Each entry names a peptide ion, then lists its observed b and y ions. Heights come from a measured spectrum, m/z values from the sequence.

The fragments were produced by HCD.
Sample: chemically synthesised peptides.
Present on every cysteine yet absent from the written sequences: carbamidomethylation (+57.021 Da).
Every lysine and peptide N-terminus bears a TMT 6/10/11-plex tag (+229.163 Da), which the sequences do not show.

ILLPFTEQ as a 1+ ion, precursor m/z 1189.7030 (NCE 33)
569.422 | 999 b3
456.338 | 919 b2
343.254 | 400 b1
621.288 | 210 y5
813.544 | 70 b5
914.591 | 60 b6
1043.634 | 50 b7
147.076 | 40 y1
377.167 | 30 y3
666.475 | 30 b4
734.372 | 30 y6
524.235 | 20 y4

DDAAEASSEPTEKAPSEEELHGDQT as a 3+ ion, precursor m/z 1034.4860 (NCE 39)
731.341 | 999 b5
460.224 | 889 b2
602.298 | 629 b4
930.965 | 619 b14^2
802.378 | 490 b6
1105.485 | 490 b9
531.261 | 480 b3
895.446 | 450 b13^2
557.231 | 440 y5
345.197 | 380 b1
889.410 | 340 b7
1216.571 | 300 b19^2
976.442 | 200 b8
1152.050 | 190 b18^2
1273.113 | 90 b20^2
670.315 | 80 y6
1241.528 | 80 y11
248.124 | 50 y2

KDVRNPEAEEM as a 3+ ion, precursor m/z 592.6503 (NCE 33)
749.425 | 999 b9^2
351.731 | 843 b2^2
150.058 | 706 y1
813.946 | 568 b10^2
649.385 | 431 b7^2
684.904 | 392 b8^2
536.337 | 274 b5^2
702.455 | 255 b2
1074.488 | 196 y9
479.316 | 137 b4^2
279.101 | 98 y2
294.218 | 59 b1^2
705.276 | 59 y6
587.428 | 20 b1
1189.515 | 20 y10

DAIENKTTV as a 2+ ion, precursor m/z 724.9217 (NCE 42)
345.197 | 999 b1
416.234 | 869 b2
529.318 | 440 b3
658.361 | 330 b4
772.404 | 180 b5
565.335 | 140 b6^2
791.482 | 140 y5
920.525 | 110 y6
677.440 | 90 y4
615.858 | 80 b7^2
1104.646 | 80 y8
666.382 | 40 b8^2
1033.609 | 40 y7
219.134 | 20 y2

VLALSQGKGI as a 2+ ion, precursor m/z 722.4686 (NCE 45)
329.239 | 999 b1
442.323 | 759 b2
513.360 | 699 b3
603.403 | 260 y4
626.444 | 220 b4
818.493 | 170 y6
546.381 | 100 y3
1002.615 | 80 y8
731.461 | 70 y5
931.577 | 60 y7
841.534 | 40 b6
1115.699 | 40 y9
898.556 | 30 b7
628.411 | 10 b8^2

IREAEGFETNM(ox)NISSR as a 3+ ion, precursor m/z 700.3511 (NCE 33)
581.309 | 999 b8^2
688.854 | 714 b10^2
414.742 | 571 b5^2
349.183 | 428 y3
576.310 | 428 y5
631.833 | 428 b9^2
516.787 | 285 b7^2
443.253 | 143 b6^2
462.267 | 143 y4
762.372 | 143 b11^2
819.393 | 143 b12^2

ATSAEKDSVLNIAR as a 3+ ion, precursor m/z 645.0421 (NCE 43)
175.119 | 999 y1
772.468 | 629 y7
581.329 | 599 b7^2
624.845 | 559 b8^2
674.380 | 400 b9^2
301.207 | 360 b1
787.943 | 260 b11^2
560.324 | 200 b4
489.287 | 190 b3
402.255 | 180 b2
689.367 | 180 b5
730.922 | 180 b10^2
246.156 | 160 y2
473.283 | 130 y4
586.367 | 120 y5
887.495 | 120 y8
359.240 | 100 y3
523.816 | 100 b6^2
622.880 | 80 y9^2
816.960 | 80 y13^2
766.436 | 70 y12^2
685.436 | 60 y6
687.401 | 50 y10^2
880.004 | 40 b13^2
722.920 | 30 y11^2
844.485 | 30 b12^2

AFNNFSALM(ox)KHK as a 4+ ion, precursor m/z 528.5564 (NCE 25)
644.894 | 999 y7^2
676.362 | 764 b4
601.378 | 469 y6^2
565.860 | 306 y5^2
509.318 | 285 y4^2
562.319 | 224 b3
430.265 | 133 y7^3
435.800 | 133 y3^2
981.499 | 102 b7
377.576 | 92 y5^3
401.255 | 92 y6^3
718.428 | 92 y8^2
376.276 | 82 y1
823.430 | 82 b5
448.276 | 71 b2
479.288 | 71 y8^3
301.207 | 51 b1
517.302 | 51 y9^3
910.462 | 51 b6
257.171 | 41 y2^2
579.317 | 41 b11^3
339.881 | 31 y4^3
290.869 | 20 y3^3
799.942 | 20 b10^2
1094.583 | 20 b8
775.450 | 10 y9^2

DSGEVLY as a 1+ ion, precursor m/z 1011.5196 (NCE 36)
618.293 | 999 b4
717.362 | 330 b5
345.197 | 200 b1
489.251 | 140 b3
830.446 | 120 b6
432.229 | 90 b2

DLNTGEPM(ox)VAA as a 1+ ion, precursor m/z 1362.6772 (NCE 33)
859.436 | 999 b6
345.197 | 350 b1
572.324 | 330 b3
730.393 | 310 b5
673.372 | 220 b4
458.281 | 180 b2
956.489 | 110 b7
504.249 | 100 y5
1103.524 | 60 b8
1202.592 | 30 b9
1273.630 | 20 b10